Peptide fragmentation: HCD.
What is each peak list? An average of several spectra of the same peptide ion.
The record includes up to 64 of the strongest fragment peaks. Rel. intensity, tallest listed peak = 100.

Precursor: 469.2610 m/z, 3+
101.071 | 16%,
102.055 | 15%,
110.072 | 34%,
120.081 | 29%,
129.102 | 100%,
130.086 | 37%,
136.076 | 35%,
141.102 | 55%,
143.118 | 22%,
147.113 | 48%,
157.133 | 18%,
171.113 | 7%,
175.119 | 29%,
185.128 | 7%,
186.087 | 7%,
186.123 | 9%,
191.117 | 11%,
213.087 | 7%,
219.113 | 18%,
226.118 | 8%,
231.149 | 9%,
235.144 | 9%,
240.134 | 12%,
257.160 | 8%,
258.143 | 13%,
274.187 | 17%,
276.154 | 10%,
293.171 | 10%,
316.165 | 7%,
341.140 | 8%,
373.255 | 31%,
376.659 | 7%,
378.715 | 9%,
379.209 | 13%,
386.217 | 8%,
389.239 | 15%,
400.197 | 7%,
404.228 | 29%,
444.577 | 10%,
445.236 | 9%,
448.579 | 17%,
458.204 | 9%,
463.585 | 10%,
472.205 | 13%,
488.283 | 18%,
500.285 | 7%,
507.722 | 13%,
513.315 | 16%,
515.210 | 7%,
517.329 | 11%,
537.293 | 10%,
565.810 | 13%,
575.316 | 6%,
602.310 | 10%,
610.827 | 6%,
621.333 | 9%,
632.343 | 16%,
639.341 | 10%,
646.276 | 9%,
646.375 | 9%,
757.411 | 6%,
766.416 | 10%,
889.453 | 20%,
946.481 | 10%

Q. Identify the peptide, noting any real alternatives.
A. [+57.0215]-KFAIDQEKLEK 0.90; else K[+57.0215]FAIDQEKLEK 0.10
The peaks do not settle the modification site.

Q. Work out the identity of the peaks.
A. y1 +K at 147.11; y2 +E at 276.15; y3 +L at 389.24; y5 +EK at 646.38; y9²⁺ at 537.29; y10²⁺ +F at 610.83; b1 +[+57.0215]-K at 186.12; b3 +FA at 404.23; b5 +ID at 632.34; b7 +QE at 889.45; b9²⁺ +KL at 565.81; y1-H2O at 129.10; y1-NH3 at 130.09; y2-H2O at 258.14; y6-NH3 at 757.41; y6-H2O²⁺ at 378.72; y6-NH3²⁺ at 379.21; y10-NH3²⁺ at 602.31; b2-NH3 at 316.17; b3-H2O at 386.22; b4-NH3 at 500.29; b10-H2O²⁺ at 621.33; precursor-NH3³⁺ at 463.59; Q immonium at 101.07; E immonium at 102.06; F immonium at 120.08

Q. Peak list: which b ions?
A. b1, b3, b5, b7 and b9.

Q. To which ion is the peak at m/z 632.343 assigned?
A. The ion b5 accounts for m/z 632.343: the first 5 residues (KFAID), charge 1+.

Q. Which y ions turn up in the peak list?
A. y1, y2, y3, y5, y9 and y10.